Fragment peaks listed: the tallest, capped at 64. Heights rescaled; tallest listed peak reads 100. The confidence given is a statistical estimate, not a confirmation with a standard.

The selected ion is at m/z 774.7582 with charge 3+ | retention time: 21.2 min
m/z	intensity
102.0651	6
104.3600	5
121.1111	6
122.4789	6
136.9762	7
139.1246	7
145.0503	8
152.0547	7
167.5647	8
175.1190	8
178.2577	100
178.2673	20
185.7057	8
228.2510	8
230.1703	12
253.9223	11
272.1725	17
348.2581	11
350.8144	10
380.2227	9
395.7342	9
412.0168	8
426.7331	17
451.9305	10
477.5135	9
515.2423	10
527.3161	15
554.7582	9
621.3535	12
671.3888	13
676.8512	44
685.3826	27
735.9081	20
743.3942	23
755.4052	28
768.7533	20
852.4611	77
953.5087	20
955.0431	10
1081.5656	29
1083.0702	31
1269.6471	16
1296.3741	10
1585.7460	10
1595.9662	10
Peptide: [TMTpro]-K[TMTpro]SNDTSQTPPGETVPR
How sure: 0.99
Chemical formula: C86[13C]14H166N24[15N]4O34
Error: +2.4 ppm
Matched intensity: 42%
Bonds covered: 8 of 15
Protein match: Calpastatin (Cast, P51125)
Protein positions: 472-487
Neutral mass: 2321.253 Da
Peaks accounted for: {"175.1190": "y1", "272.1725": "y2", "426.7331": "y8^2", "527.3161": "b4^2", "621.3535": "b6^2", "685.3826": "b7^2", "735.9081": "b8^2", "755.4052": "y7", "768.7533": "prec-H2O^3", "852.4611": "y8", "953.5087": "y9", "1081.5656": "y10", "1269.6471": "y12", "1585.7460": "y15"}

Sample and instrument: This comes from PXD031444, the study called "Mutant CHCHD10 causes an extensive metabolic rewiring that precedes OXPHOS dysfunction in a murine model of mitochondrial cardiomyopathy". This one is from Mus musculus. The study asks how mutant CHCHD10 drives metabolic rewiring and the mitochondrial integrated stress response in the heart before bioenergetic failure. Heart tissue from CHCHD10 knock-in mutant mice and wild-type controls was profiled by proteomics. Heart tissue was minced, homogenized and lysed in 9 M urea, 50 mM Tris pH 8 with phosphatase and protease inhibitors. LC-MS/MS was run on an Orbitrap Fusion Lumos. Proteins were proteolysed with trypsin. Instrument used: Orbitrap Fusion Lumos. Fragmentation used: HCD.